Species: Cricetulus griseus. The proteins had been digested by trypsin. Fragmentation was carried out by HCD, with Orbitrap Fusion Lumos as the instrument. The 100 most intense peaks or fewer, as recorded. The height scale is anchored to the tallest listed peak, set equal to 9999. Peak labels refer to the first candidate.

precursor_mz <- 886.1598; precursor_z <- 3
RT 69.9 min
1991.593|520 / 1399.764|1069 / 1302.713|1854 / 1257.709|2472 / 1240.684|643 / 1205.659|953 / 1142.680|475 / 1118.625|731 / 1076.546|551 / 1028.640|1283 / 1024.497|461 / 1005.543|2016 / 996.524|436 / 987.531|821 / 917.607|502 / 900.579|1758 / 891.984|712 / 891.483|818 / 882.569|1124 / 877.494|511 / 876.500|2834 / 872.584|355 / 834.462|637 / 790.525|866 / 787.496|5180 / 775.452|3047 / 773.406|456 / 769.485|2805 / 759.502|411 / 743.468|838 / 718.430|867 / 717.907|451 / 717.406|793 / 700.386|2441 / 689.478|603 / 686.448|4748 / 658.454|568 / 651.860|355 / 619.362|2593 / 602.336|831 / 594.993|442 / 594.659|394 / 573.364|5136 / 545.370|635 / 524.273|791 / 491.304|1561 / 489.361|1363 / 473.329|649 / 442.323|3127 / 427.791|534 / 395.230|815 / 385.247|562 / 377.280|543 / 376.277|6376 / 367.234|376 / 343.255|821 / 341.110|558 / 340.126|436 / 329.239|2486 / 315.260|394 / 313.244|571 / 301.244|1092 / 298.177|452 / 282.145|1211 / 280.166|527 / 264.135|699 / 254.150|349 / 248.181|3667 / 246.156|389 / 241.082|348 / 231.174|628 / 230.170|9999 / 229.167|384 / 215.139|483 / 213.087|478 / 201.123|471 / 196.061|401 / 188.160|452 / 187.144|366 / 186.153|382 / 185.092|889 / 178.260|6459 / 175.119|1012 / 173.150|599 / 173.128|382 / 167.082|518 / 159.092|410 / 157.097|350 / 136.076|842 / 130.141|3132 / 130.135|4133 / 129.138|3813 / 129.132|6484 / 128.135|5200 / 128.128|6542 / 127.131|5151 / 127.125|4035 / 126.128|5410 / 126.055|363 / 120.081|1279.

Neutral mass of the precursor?
2655.458 Da, found by subtracting 1.00728 from the m/z and multiplying the difference by 3.

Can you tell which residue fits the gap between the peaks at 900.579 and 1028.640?
Difference 128.061, in line with glutamine (Q) (residue mass 128.059).

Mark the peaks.
126.128 → reporter
127.125 → reporter
127.131 → reporter
128.128 → reporter
128.135 → reporter
129.132 → reporter
129.138 → reporter
130.135 → reporter
130.141 → reporter
157.097 → internal GV
167.082 → internal PS-H2O
173.128 → internal SL-CO
185.092 → internal PS
187.144 → internal LT-CO
201.123 → internal SL
213.087 → internal DP
215.139 → internal LT
230.170 → tag ion
231.174 → tag ion M+1
246.156 → y2^2+
264.135 → internal PPS-H2O
280.166 → internal PSL-H2O
282.145 → internal PPS
298.177 → internal PSL
301.244 → a1
329.239 → b1
376.277 → y1
377.280 → y1 M+1
395.230 → internal PPSL
442.323 → b2
491.304 → y2
524.273 → internal PPSLE
545.370 → a3
573.364 → b3
602.336 → y3-NH3
619.362 → y3
651.860 → y10^2+
658.454 → a4
686.448 → b4
700.386 → y11^2+
718.430 → y4
759.502 → a5
769.485 → b5-H2O
775.452 → y5
787.496 → b5
872.584 → a6
876.500 → y6
882.569 → b6-H2O
900.579 → b6
987.531 → y7-H2O
1005.543 → y7
1028.640 → b7
1118.625 → y8
1142.680 → b8
1205.659 → y9
1240.684 → b9-NH3
1257.709 → b9
1302.713 → y10
1399.764 → y11

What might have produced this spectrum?
  [TMT6plex]-VLMLTLQNDPPSLETGVQDK[TMT6plex]	high

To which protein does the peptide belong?
Serine/threonine-protein kinase OSR1 (Oxsr1, A0A8C2QJ34), residues 235 to 254 (not unique: other genes encoding it, 2).